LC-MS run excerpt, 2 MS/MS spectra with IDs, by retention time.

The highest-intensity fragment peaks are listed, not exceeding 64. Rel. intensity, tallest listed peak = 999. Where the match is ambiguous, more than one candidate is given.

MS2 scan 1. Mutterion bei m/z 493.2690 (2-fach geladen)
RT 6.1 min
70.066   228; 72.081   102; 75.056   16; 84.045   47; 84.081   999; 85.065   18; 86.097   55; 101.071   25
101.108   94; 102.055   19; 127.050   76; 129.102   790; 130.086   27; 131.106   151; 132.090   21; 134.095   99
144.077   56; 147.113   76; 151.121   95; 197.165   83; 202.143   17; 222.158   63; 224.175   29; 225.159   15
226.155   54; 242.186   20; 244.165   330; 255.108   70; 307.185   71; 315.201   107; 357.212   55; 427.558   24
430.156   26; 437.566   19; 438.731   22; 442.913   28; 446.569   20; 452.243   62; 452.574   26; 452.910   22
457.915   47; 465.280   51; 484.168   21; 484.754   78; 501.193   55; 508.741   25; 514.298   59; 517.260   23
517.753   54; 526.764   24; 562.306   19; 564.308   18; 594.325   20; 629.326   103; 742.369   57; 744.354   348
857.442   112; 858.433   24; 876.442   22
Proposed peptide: KLN(deam)N(deam)AQAPK - very likely
Intensity explained: 70%; Order taken from the database: A5-Q6
Fragment annotation: 70.066 Imm-P, 84.045 Imm-Q-NH3, 84.081 Imm-K-NH3, 86.097 Imm-L/I, 101.071 Imm-Q, 101.108 a1, 129.102 y1-H2O, 130.086 y1-NH3, 147.113 y1, 224.175 b2-H2O, 225.159 b2-NH3, 226.155 y2-H2O, 242.186 b2, 244.165 y2, 315.201 y3, 357.212 b3, 430.156 int N(deam)N(deam)AQ, 484.754 prec-NH3 2+, 514.298 y5, 629.326 y6, 742.369 b7, 744.354 y7, 857.442 y8

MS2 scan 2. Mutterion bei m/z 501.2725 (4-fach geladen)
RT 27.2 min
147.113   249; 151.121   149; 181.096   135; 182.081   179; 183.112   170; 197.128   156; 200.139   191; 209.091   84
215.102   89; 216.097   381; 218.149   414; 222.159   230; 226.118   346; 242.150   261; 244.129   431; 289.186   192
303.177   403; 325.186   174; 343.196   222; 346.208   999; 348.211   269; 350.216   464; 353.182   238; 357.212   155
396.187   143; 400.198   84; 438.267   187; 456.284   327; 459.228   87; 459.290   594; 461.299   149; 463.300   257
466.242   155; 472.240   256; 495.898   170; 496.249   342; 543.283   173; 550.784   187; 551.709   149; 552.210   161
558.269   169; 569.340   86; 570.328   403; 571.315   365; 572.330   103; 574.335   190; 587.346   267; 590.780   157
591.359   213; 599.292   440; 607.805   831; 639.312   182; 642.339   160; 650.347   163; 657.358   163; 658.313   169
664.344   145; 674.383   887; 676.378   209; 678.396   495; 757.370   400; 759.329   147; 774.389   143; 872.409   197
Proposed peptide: VDKLDADKTNNLSQIGAAK picked at isotope +1 - near certain
Intensity explained: 56%; Order taken from the database: V1-D2, K8-N10
Fragment annotation: 147.113 y1, 200.139 y2-H2O, 215.102 b2, 216.097 int TN, 218.149 y2, 242.150 int QI, 244.129 int DK, 289.186 y3, 325.186 b3-H2O, 343.196 b3, 346.208 y4, 357.212 int DKL, 438.267 b4-H2O, 456.284 b4, 459.290 y5, 472.240 b13 3+, 550.784 b10 2+, 570.328 y6-NH3, 571.315 b5, 587.346 y6, 599.292 b11-NH3 2+, 607.805 b11 2+, 642.339 b6, 657.358 y7-NH3, 664.344 b12 2+, 674.383 y7, 757.370 b7

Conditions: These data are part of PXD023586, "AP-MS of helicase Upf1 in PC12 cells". Enzyme: trypsin. Instrument: Q Exactive, HCD.